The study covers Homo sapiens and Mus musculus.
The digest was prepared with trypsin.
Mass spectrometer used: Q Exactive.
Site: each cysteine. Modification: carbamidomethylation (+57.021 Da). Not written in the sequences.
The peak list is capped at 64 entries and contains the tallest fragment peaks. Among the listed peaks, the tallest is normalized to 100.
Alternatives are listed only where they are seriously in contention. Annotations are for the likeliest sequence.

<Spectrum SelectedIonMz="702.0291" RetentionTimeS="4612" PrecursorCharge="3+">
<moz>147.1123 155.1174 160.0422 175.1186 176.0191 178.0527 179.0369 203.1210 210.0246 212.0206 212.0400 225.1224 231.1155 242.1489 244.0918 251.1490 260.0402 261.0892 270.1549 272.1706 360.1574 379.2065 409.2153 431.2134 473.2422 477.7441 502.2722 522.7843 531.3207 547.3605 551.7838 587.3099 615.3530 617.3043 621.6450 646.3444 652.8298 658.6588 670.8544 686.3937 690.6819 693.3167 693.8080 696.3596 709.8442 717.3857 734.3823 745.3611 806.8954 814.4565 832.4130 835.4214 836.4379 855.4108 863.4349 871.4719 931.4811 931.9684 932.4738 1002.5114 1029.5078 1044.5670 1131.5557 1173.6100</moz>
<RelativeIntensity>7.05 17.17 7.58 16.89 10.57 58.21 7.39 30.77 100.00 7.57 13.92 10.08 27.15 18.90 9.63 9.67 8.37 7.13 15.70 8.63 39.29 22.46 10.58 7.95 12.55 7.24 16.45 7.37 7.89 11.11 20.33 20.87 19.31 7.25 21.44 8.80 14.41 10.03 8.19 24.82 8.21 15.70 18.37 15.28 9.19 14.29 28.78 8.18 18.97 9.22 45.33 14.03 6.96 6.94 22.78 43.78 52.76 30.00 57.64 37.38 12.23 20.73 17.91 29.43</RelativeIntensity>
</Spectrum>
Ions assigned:
932.47,y16^2+i
871.47,y8
1002.51,y9
931.97,y16^2
686.39,y6
863.43,y15^2
379.21,b3
621.65,y16^3
551.78,b9^2
615.35,y5
806.90,y14^2
242.15,b2
1131.56,y10
175.12,y1
502.27,y4
225.12,b2-17
814.46,y7
709.84,b12^2
745.36,b13^2
617.30,b10^2
Ranked matches: {"LQHLKESHEMGQALQQAR": "99%"}
Elemental formula: C88H146N30O28S
Calculated monoisotopic mass: 2103.0644 Da
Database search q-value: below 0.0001
Protein: Sperm-associated antigen 5 (SPAG5, Q96R06)
Position in protein: 484-501
Protein's organism: Homo sapiens
Order not shown by the fragments: L1-Q2, K5-H8, Q15-A17